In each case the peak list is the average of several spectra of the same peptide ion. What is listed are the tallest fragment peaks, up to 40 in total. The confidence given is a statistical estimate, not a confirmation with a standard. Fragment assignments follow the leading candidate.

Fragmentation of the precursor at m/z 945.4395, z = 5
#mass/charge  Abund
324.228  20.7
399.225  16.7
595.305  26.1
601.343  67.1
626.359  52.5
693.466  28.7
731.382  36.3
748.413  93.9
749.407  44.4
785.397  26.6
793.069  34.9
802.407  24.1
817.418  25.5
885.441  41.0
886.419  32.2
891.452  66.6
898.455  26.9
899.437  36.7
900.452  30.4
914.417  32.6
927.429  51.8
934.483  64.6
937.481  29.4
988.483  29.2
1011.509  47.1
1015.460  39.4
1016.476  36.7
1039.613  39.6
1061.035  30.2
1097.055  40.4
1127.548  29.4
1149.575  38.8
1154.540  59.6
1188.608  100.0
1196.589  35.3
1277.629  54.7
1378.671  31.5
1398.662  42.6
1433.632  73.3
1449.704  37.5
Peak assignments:
mz,ion
601.343,y6+
748.413,y7+ +F
934.483,y8+ +W
1149.575,y10+ +NT
1277.629,y12+ +GA
1378.671,y13+ +T
1449.704,y14+ +A
886.419,b8+
1015.460,b9+ +E
399.225,y4-NH3+
731.382,y7-NH3+
749.407,y7+ iso1
1016.476,b9+ iso1
Top candidate: Q(pyro)PEHSNPLEC(cam)DTLC(cam)FMGTTVVSGTAQAM(ox)VIATGANTWFGQLAGR, very low, 30% / Q(pyro)PEHSNPLEC(cam)DTLC(cam)FM(ox)GTTVVSGTAQAMVIATGANTWFGQLAGR, very low, 30%
Same sequence; the site is what is uncertain.

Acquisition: The sample is from Escherichia coli. Ion dissociation was performed by HCD.